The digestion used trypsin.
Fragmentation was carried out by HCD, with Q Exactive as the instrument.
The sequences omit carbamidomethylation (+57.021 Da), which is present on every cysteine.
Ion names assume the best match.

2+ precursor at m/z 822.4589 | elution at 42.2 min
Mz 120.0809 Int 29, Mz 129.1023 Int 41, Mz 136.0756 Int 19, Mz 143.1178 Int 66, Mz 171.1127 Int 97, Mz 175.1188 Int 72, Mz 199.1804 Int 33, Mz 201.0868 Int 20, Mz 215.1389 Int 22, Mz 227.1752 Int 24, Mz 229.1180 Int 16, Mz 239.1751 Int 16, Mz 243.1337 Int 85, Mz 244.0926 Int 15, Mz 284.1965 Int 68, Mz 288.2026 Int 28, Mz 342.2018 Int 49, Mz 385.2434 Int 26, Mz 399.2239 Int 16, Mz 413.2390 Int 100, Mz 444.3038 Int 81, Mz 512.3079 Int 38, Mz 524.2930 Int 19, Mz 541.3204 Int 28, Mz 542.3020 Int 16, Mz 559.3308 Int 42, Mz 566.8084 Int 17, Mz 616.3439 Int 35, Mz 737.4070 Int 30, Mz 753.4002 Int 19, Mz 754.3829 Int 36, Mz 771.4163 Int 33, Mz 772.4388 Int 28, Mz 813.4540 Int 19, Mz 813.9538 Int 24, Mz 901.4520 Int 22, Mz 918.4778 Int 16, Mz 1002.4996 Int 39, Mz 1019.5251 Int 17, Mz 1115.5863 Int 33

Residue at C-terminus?
The residue is arginine (R).

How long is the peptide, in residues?
14 residues in total.

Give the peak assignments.
175.12 [y1+ +R] | 288.20 [y2+ +L] | 444.30 [y3+ +R] | 559.33 [y4+ +D] | 771.42 [y6+ +PD] | 918.48 [y7+ +F] | 1019.53 [y8+ +T] | 566.81 [y9++ +L] | 616.34 [y10++ +V] | 737.41 [y12++ +LE] | 171.11 [b2+ +AV] | 284.20 [b3+ +L] | 413.24 [b4+ +E] | 512.31 [b5+ +V] | 541.32 [y4-H2O+] | 542.30 [y4-NH3+] | 753.40 [y6-H2O+] | 754.38 [y6-NH3+] | 901.45 [y7-NH3+] | 1002.50 [y8-NH3+] | 1115.59 [y9-NH3+] | 143.12 [a2+] | 385.24 [a4+] | 813.45 [precursor-H2O++] | 215.14 [internal-LT] | 229.12 [internal-EV] | 243.13 [internal-LE] | 342.20 [internal-VLE] | 120.08 [immonium F] | 813.95 [precursor-H2O++ isotope]

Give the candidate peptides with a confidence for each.
AVLEVLTFPDDRLR - 99%

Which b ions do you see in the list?
b2, b3, b4 and b5.